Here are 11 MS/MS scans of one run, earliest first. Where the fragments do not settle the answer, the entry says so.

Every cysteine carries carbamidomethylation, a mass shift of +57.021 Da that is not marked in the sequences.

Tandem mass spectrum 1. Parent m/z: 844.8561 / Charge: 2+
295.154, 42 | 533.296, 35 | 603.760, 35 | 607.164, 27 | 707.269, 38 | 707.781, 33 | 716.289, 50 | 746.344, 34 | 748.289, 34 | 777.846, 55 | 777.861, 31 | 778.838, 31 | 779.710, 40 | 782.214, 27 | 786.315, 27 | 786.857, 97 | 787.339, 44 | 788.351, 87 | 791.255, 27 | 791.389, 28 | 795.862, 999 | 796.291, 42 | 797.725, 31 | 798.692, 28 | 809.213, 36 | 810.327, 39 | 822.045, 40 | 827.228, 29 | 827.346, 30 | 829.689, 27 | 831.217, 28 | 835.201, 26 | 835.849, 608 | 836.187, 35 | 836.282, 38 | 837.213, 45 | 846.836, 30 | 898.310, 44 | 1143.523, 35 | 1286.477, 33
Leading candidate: EKQSS(ph)EEEEKETR - toss-up; else EKQS(ph)SEEEEKETR - toss-up
The fragments leave the site open.
Protein: Zinc transporter SLC39A7 (SLC39A7, Q92504)
Neutral mass: 1687.698 Da
Labelled peaks (top candidate): 533.296: y4 | 707.269: b11 2+ | 707.781: y11-NH3 2+ | 716.289: y11 2+ | 791.389: y6 | 795.862: precursor-H3PO4 2+ | 835.849: precursor-H2O 2+ | 898.310: b7 | 1286.477: y10-NH3

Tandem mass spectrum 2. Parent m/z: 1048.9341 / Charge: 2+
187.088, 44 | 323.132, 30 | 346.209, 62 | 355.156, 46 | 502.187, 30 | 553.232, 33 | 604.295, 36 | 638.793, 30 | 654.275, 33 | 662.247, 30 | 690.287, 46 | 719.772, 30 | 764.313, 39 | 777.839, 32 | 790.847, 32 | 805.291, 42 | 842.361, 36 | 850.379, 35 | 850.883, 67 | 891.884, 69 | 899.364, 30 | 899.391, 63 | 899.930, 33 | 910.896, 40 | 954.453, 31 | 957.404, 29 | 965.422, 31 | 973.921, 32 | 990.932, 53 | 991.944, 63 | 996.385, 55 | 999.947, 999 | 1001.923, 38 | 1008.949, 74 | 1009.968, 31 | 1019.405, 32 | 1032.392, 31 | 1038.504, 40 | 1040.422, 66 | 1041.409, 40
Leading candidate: ANNPEQNRLS(ph)ECEEQAK - very likely
Monoisotopic mass: 2095.8630 Da
Share of listed intensity explained: 10%
Bonds covered: 3 of 16
Protein: Staphylococcal nuclease domain-containing protein 1 (SND1, Q7KZF4)
Neutral mass: 2095.854 Da
Labelled peaks: 355.156: internal PEQ | 654.275: b6 | 764.313: y6 | 850.379: y14-H3PO4 2+ | 850.883: y14-H3PO4 2+ 13C | 899.364: y14 2+

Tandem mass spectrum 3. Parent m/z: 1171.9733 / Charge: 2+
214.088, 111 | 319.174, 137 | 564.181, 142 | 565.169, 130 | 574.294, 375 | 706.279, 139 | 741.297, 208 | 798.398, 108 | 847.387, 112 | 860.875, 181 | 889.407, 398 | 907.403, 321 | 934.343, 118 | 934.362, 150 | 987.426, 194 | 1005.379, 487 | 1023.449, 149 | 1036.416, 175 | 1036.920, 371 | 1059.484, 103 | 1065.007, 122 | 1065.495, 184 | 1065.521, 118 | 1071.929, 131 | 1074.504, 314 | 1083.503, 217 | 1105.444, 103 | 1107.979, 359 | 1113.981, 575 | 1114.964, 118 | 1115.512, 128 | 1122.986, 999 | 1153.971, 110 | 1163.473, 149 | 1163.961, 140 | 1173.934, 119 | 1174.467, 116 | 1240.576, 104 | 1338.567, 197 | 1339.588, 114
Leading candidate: AEAPSS(ph)PDVAPAGKEDS(ph)PSASGR - toss-up; else AEAPS(ph)SPDVAPAGKEDS(ph)PSASGR - long shot
The fragments leave the site open.
Protein: PHD and RING finger domain-containing protein 1 (PHRF1, Q9P1Y6)
Neutral mass: 2341.932 Da
Labelled peaks (top candidate): 319.174: y3 | 574.294: y6 | 741.297: y7 | 860.875: y17 2+ | 907.403: b10-H3PO4 | 934.362: b9 | 987.426: y20-H3PO4 2+ | 1005.379: b10 | 1036.416: y20 2+ | 1036.920: y20 2+ 13C | 1071.929: y21 2+ | 1122.986: precursor-H3PO4 2+ | 1163.473: precursor-NH3 2+ | 1240.576: y13-H3PO4 | 1338.567: y13

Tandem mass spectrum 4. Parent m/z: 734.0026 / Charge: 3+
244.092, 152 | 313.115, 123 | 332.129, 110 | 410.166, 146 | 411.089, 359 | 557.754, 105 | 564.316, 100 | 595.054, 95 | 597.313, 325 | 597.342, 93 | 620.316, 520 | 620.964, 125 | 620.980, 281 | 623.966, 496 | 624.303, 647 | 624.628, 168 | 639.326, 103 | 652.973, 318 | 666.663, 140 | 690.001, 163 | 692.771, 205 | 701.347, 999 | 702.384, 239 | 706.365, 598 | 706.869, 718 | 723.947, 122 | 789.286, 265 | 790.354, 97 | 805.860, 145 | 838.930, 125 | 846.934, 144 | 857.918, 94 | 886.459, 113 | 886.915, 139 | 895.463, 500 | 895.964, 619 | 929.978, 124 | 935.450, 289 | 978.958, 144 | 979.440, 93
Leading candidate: DQS(ph)PPPSPPPSYHPPPPPTK - toss-up; else DQSPPPS(ph)PPPSYHPPPPPTK - long shot
The fragments leave the site open.
Neutral mass: 2198.986 Da
Labelled peaks (top candidate): 244.092: b2 | 313.115: b3-H3PO4 | 410.166: b4-H3PO4 | 411.089: b3 | 597.313: y17 3+ | 652.973: y18 3+ | 701.347: precursor-H3PO4 3+ | 706.365: y13 2+ | 706.869: y13 2+ 13C | 789.286: b7 | 846.934: y16 2+ | 886.459: y17-H2O 2+ | 895.463: y17 2+ | 895.964: y17 2+ 13C | 929.978: y18-H3PO4 2+ | 978.958: y18 2+

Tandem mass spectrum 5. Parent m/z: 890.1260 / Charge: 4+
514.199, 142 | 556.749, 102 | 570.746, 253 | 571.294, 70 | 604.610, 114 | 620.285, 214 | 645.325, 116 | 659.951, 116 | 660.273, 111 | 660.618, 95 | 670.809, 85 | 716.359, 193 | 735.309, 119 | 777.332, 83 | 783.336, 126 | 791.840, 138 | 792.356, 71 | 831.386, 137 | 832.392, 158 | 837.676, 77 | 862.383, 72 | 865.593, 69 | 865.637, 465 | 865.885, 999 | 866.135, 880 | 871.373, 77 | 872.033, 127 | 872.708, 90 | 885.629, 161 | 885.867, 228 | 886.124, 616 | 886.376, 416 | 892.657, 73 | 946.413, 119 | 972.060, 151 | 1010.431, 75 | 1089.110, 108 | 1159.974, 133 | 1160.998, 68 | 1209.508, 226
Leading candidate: RHS(ph)SDINHLVTQGRES(ph)PEGSYTDDANQEVR - long shot; else RHSS(ph)DINHLVTQGRES(ph)PEGSYTDDANQEVR - long shot; else RHS(ph)SDINHLVTQGRESPEGSY(ph)TDDANQEVR - long shot; else RHSS(ph)DINHLVTQGRESPEGSY(ph)TDDANQEVR - long shot
The fragments leave the site open.
Neutral mass: 3556.475 Da
Labelled peaks (top candidate): 514.199: b8 2+ | 570.746: b9 2+ | 571.294: b10-H3PO4 2+ | 620.285: b10 2+ | 645.325: y5 | 659.951: b16 3+ | 670.809: b11 2+ | 716.359: y6 | 735.309: b18 3+ | 783.336: b20 3+ | 792.356: b7-H3PO4 | 831.386: y7 | 832.392: b14-H2O 2+ | 837.676: b21 3+ | 865.637: precursor-H3PO4 4+ | 865.885: precursor-H3PO4 4+ 13C | 866.135: precursor-H3PO4 4+ 13C2 | 871.373: b22 3+ | 885.629: precursor-H2O 4+ | 885.867: precursor-NH3 4+ | 886.124: precursor-NH3 4+ 13C | 886.376: precursor-NH3 4+ 13C2 | 946.413: y8 | 1159.974: y20 2+ | 1209.508: y21 2+

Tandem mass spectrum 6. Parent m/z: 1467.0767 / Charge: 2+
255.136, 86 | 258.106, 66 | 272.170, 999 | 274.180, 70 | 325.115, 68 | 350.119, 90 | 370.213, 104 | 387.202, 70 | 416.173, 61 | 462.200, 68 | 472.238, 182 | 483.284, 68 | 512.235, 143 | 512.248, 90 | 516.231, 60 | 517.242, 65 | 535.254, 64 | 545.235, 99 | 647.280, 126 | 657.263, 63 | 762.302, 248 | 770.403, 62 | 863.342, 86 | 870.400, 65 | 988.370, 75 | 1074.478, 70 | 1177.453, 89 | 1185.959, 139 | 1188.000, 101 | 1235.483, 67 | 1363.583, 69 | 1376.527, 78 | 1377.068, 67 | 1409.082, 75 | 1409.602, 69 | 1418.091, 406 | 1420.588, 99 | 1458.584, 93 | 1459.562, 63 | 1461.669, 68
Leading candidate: LTSCTPGLEDEKEAS(ph)ENETDMEDPR - very likely
Monoisotopic mass: 2932.1627 Da
Share of listed intensity explained: 59%
Bonds covered: 9 of 24
Protein: Nesprin-2 (SYNE2, Q8WXH0)
Neutral mass: 2932.139 Da
Labelled peaks: 272.170: y2 | 274.180: a3 | 387.202: y3 | 462.200: b4 | 512.235: internal PGLED | 545.235: b5-H2O | 647.280: y5 | 762.302: y6 | 863.342: y7 | 1074.478: b10 | 1177.453: y20-NH3 2+ | 1185.959: y20 2+ | 1235.483: y10 | 1418.091: precursor-H3PO4 2+ | 1458.584: precursor-NH3 2+

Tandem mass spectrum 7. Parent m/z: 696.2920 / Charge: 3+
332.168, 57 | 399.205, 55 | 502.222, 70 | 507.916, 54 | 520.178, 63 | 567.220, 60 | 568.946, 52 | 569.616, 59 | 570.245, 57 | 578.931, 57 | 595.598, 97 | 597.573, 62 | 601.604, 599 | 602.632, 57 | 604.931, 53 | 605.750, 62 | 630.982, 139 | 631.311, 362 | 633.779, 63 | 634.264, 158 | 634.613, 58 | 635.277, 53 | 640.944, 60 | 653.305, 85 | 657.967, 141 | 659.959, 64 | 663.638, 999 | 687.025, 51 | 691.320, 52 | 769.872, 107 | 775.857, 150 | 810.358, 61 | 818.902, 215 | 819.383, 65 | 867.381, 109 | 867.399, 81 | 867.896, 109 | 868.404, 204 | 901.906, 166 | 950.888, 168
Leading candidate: SVS(ph)PSPSVLS(ph)EGRDEPQR - long shot; else SVS(ph)PS(ph)PSVLSEGRDEPQR - long shot
The fragments leave the site open.
Neutral mass: 2085.854 Da
Labelled peaks (top candidate): 520.178: b5-H2O | 633.779: y10 2+ | 634.264: y16 3+ | 663.638: precursor-H3PO4 3+ | 769.872: y14-H3PO4 2+ | 810.358: y14-NH3 2+ | 867.399: y15 2+ | 867.896: y15 2+ 13C | 868.404: y15 2+ 13C2 | 901.906: y16-H3PO4 2+ | 950.888: y16 2+

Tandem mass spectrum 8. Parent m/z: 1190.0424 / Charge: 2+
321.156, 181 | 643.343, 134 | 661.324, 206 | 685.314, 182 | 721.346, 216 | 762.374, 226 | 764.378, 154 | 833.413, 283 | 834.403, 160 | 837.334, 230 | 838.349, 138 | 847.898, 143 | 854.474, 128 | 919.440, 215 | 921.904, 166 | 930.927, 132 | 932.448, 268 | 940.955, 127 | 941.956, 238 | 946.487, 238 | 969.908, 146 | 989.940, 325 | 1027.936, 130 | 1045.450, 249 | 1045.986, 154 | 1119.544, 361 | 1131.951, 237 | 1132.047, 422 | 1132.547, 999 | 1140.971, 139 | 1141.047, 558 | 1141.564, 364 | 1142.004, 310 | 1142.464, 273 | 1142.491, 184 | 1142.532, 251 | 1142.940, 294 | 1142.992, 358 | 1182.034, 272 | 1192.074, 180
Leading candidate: SLAEPATS(ph)PGGNAEALATEGGDKR - likely; else SLAEPAT(ph)SPGGNAEALATEGGDKR - long shot; else S(ph)LAEPATSPGGNAEALATEGGDKR - long shot
The fragments leave the site open.
Protein: Zinc finger and BTB domain-containing protein 17 (ZBTB17, Q13105)
Neutral mass: 2378.070 Da
Labelled peaks (top candidate): 661.324: y6 | 762.374: y7 | 833.413: y8 | 837.334: b8 | 940.955: y20-H3PO4 2+ | 946.487: y9 | 989.940: y20 2+ | 1045.450: y21-H2O 2+ | 1141.047: precursor-H3PO4 2+

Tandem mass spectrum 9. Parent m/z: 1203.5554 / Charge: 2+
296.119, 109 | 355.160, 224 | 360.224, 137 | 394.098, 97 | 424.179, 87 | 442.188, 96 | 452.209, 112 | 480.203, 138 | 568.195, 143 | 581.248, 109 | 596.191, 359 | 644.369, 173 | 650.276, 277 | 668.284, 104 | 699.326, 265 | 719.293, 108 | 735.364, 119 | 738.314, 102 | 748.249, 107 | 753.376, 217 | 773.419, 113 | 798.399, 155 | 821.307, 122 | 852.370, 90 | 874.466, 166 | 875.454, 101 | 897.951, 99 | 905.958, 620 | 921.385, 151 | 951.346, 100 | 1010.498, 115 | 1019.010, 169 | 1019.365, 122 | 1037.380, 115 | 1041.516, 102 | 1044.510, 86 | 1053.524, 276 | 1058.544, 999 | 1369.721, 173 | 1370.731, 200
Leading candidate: TTS(ph)PEPQESPTLPSTEGQVVNK - very likely; else T(ph)TSPEPQESPTLPSTEGQVVNK - long shot
The fragments leave the site open.
Monoisotopic mass: 2405.0999 Da
Share of listed intensity explained: 64%
Bonds covered: 9 of 21
Protein: Smoothelin (SMTN, P53814)
Neutral mass: 2405.096 Da
Labelled peaks (top candidate): 355.160: internal EPQ | 360.224: y3 | 394.098: internal S(ph)PE | 452.209: internal PEPQ | 596.191: b5 | 644.369: y6 | 668.284: internal PEPQES | 773.419: y7 | 821.307: b7 | 852.370: b8-H3PO4 | 874.466: y8 | 905.958: y17 2+ | 1010.498: y19-NH3 2+ | 1019.010: y19 2+ | 1019.365: b9-H2O | 1037.380: b9 | 1041.516: y10-NH3 | 1053.524: y20-H3PO4 2+ | 1058.544: y10 | 1369.721: y13 | 1370.731: y13 13C

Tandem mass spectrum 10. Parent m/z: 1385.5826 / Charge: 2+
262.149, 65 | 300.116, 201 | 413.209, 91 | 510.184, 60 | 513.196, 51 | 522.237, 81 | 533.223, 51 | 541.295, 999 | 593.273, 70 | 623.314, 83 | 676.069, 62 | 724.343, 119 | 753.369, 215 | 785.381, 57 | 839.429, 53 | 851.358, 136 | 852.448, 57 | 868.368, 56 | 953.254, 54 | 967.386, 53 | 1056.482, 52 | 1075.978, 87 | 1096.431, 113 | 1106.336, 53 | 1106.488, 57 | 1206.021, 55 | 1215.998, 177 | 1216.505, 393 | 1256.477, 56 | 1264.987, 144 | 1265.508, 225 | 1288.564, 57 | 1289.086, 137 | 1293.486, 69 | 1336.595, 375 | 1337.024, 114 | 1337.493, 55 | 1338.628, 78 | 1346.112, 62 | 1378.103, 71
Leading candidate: KLPSDPDVLEGEVT(ph)DEDEEAEMSR - very likely
Monoisotopic mass: 2769.1576 Da
Share of listed intensity explained: 59%
Bonds covered: 8 of 23
Protein: Inactive phospholipase C-like protein 1 (PLCL1, Q15111)
Neutral mass: 2769.151 Da
Labelled peaks: 262.149: y2 | 522.237: y4 | 541.295: b5 | 593.273: y5 | 753.369: b7 | 851.358: y7 | 852.448: b8 | 1075.978: b20-H3PO4 2+ | 1206.021: b22-H3PO4 2+ | 1215.998: y22-H3PO4 2+ | 1216.505: y22-H3PO4 2+ 13C | 1256.477: y22-NH3 2+ | 1264.987: y22 2+ | 1293.486: y11-H3PO4 | 1336.595: precursor-H3PO4 2+

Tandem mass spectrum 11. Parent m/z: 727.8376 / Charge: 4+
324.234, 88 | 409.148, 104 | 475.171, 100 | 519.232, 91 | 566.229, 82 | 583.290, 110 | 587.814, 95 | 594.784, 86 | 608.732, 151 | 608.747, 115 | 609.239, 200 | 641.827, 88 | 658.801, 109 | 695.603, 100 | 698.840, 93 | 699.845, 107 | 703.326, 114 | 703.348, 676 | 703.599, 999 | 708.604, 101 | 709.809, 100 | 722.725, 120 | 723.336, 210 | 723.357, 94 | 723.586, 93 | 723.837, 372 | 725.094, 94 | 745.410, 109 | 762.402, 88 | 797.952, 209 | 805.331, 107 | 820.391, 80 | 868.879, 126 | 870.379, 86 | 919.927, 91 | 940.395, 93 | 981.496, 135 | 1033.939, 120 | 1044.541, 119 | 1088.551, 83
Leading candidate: RTGS(ph)DHTNPTS(ph)PLLVKPSDLLEENK - long shot; else RTGSDHT(ph)NPTS(ph)PLLVKPSDLLEENK - long shot; else RT(ph)GSDHTNPTS(ph)PLLVKPSDLLEENK - long shot; else RTGS(ph)DHT(ph)NPTSPLLVKPSDLLEENK - long shot
The fragments leave the site open.
Neutral mass: 2907.321 Da
Labelled peaks (top candidate): 409.148: b7-H2O 2+ | 475.171: b8 2+ | 519.232: y4 | 608.747: b11-H3PO4 2+ | 703.348: precursor-H3PO4 4+ | 703.599: precursor-H3PO4 4+ 13C | 723.336: precursor-H2O 4+ | 723.586: precursor-NH3 4+ | 745.410: y6 | 797.952: y14 2+ | 868.879: b15 2+ | 1044.541: y9

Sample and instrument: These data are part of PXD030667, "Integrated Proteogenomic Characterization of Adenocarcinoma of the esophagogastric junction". Species: Homo sapiens. Peptides were generated by digestion with trypsin. The data come from autoflex.